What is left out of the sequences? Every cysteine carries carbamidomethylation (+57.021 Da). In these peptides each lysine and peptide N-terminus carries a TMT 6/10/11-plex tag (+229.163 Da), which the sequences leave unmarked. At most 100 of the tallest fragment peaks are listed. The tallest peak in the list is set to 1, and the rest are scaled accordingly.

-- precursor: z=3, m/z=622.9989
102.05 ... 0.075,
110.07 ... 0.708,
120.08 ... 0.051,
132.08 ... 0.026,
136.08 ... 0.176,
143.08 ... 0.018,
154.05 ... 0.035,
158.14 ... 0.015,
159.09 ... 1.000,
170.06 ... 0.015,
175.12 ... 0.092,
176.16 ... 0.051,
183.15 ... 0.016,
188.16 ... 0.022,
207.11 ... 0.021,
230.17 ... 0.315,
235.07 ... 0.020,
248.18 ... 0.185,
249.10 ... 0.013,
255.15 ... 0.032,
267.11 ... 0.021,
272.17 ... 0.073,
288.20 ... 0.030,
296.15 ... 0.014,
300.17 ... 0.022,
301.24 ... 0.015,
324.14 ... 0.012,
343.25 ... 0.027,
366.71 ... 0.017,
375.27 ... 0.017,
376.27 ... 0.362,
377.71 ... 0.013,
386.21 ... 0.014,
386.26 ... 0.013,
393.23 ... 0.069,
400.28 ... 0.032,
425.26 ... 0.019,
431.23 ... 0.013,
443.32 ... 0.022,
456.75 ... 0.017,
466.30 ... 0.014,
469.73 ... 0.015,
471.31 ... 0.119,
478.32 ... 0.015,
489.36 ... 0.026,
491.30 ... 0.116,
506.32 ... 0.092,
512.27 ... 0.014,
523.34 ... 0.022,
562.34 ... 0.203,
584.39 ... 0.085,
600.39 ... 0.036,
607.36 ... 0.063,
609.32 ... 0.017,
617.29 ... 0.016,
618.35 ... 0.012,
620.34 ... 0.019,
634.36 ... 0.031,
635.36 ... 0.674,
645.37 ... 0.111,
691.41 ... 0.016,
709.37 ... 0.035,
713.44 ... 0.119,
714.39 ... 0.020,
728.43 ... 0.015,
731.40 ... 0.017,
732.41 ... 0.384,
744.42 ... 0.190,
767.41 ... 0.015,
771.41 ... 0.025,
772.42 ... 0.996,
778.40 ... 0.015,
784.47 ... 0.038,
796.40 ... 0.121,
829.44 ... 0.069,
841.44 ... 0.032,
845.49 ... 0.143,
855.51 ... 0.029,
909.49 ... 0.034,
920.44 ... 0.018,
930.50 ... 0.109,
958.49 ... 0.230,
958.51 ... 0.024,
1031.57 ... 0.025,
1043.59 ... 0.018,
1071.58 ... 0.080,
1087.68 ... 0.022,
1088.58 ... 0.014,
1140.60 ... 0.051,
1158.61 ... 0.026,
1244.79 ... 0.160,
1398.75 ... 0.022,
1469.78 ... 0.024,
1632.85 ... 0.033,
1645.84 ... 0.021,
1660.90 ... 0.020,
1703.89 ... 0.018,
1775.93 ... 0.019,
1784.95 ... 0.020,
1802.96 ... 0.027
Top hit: YLEHWLSM[Oxidation]ADK (prob. 99%)
Mods: oxidation on M8 | Theoretical neutral mass: 1865.9752 Da | Cleavages seen: 10 of 10 | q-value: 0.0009 | From protein: phosphoenolpyruvate carboxykinase (GTP) (NEMVEDRAFT_v1g103590, A7S418) | Species: Nematostella vectensis
Marked peaks: E immonium at 102.05, H immonium at 110.07, Y immonium at 136.08, W immonium at 159.09, tag ion at 230.17, int SM[Oxidation] at 235.07, int EH-H2O at 249.10, int EH at 267.11, int WL-CO at 272.17, int HW-CO at 296.15, int WL at 300.17, int HW at 324.14, y1 at 376.27, b4-H2O++ at 377.71, b1 at 393.23, a2 at 478.32, y2 at 491.30, b2 at 506.32, y3 at 562.34, a3 at 607.36, b3 at 635.36, y4-CH4SO at 645.37, y4 at 709.37, y5-CH4SO at 732.41, a4 at 744.42, b4 at 772.42, y5-H2O at 778.40, y5 at 796.40, y6-CH4SO at 845.49, y6 at 909.49, a5 at 930.50, b5 at 958.49, y7-CH4SO at 1031.57, a6 at 1043.59, b6 at 1071.58, b7-H2O at 1140.60, b7 at 1158.61

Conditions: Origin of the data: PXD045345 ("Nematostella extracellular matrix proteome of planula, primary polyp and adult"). The biological source of the sample is Nematostella vectensis. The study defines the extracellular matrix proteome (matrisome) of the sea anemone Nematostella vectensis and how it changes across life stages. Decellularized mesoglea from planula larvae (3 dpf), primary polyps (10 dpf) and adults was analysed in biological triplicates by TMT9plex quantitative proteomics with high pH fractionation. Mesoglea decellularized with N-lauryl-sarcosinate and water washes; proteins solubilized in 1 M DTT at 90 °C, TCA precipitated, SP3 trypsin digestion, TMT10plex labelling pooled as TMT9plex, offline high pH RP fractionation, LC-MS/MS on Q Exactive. The sample: material: decellularized mesoglea (extracellular matrix). Cleavage enzyme: trypsin. What were the spectra measured on? Q Exactive.